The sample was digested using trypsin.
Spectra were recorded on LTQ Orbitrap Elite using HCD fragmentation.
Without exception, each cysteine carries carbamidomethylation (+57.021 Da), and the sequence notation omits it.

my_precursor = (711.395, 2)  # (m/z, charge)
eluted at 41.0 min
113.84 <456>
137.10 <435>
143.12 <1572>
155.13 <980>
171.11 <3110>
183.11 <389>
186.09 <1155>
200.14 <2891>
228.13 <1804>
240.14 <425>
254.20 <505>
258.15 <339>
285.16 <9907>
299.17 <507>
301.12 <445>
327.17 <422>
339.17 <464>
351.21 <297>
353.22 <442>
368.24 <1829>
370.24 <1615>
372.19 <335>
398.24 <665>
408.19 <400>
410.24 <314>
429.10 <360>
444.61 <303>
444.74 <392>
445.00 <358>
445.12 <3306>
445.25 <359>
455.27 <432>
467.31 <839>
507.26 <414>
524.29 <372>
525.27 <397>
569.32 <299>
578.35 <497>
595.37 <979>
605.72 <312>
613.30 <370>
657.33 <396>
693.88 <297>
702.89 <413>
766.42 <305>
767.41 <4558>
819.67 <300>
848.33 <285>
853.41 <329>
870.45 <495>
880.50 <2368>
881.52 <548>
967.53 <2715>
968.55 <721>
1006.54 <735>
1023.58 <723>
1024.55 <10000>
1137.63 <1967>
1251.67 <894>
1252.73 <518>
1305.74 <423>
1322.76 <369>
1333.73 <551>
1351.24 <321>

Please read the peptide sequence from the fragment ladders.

Precursor: m/z 711.395; charge: 2+; neutral mass: 1420.775 Da.

Series: y; read from: C-terminus; start: water plus a proton (19.018):
y1 155.13: +136.11 = K(+8.01)
y2 254.20: +99.07 = V
y3 368.24: +114.04 = N
y4 467.31: +99.07 = V
y5 595.37: +128.06 = Q
y7 767.41: +172.04 = a gap, perhaps D + G
y8 880.50: +113.09 = L/I
y9 967.53: +87.03 = S
y10 1024.55: +57.02 = G
y11 1137.63: +113.08 = L/I
y12 1251.67: +114.04 = N
Step from the last y ion to MH+: 170.11 = a gap, perhaps A + V, or G + L/I

From the N-terminus, the b series, with one proton (1.007) as its origin:
b2 171.11: +170.10 = a gap, perhaps A + V, or G + L/I
b3 285.16: +114.05 = N
b4 398.24: +113.08 = L/I
b5 455.27: +57.03 = G

These steps get as far as <170.10>NLGSL<172.04>QVNVK[Label:13C(6)15N(2)], leaving the gaps open. I and L are not distinguished.

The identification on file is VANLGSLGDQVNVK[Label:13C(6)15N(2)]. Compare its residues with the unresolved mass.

- VA: calculated 170.106, observed 170.10
- GD: calculated 172.048, observed 172.04
Peptide mass: 1420.777 Da (calculated).

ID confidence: high
Peak labels:
* 143.12 = a2
* 155.13 = y1
* 171.11 = b2
* 186.09 = internal AN
* 200.14 = internal NL-CO
* 228.13 = internal NL
* 240.14 = internal LGS-H2O
* 254.20 = y2
* 258.15 = internal LGS
* 285.16 = b3
* 299.17 = internal ANL
* 301.12 = internal GDQ
* 351.21 = y3-NH3
* 368.24 = y3
* 370.24 = a4
* 398.24 = b4
* 455.27 = b5
* 467.31 = y4
* 524.29 = b6-H2O
* 525.27 = b6-NH3
* 569.32 = y11++
* 578.35 = y5-NH3
* 595.37 = y5
* 702.89 = precursor-NH3++
* 767.41 = y7
* 880.50 = y8
* 967.53 = y9
* 1006.54 = y10-H2O
* 1024.55 = y10
* 1137.63 = y11
* 1251.67 = y12